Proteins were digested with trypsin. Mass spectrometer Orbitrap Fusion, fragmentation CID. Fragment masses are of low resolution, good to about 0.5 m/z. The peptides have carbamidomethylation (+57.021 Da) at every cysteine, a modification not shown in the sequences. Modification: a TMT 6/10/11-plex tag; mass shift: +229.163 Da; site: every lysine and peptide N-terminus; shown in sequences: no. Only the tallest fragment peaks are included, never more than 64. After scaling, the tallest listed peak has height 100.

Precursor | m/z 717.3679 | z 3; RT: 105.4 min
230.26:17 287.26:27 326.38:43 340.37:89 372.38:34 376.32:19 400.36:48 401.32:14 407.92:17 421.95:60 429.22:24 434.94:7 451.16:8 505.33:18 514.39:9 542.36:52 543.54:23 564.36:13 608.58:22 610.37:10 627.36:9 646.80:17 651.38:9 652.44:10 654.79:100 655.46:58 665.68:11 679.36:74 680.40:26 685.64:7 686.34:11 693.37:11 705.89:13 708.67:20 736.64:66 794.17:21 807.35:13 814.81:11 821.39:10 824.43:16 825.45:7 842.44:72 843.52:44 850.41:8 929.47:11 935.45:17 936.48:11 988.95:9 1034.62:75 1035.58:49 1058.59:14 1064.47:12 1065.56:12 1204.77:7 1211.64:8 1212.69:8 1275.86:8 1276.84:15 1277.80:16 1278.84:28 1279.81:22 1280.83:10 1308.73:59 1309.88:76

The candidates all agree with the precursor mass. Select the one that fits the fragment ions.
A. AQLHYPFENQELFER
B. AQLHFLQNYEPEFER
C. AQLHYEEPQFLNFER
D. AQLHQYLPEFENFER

Candidate A. Matched b and y ions by option: 21 for A, 9 for B, 13 for C and 11 for D.

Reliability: 0.99
Assigned peaks:
654.79 → y10^2
340.37 → b4^2
679.36 → b4
842.44 → b5
736.64 → y11^2
421.95 → b5^2
1308.73 → y10
542.36 → b3
843.52 → b5 M+1
680.40 → b4 M+1
429.22 → b2
543.54 → b3 M+1
608.58 → b8^2
794.17 → b11^2
935.45 → y7
824.43 → b5-18
564.36 → y4
1064.47 → y8
936.48 → y7 M+1
665.68 → b9^2
693.37 → y5
821.39 → y6
651.38 → a4
988.95 → b14^2
514.39 → a3
451.16 → y3
850.41 → b12^2
1211.64 → y9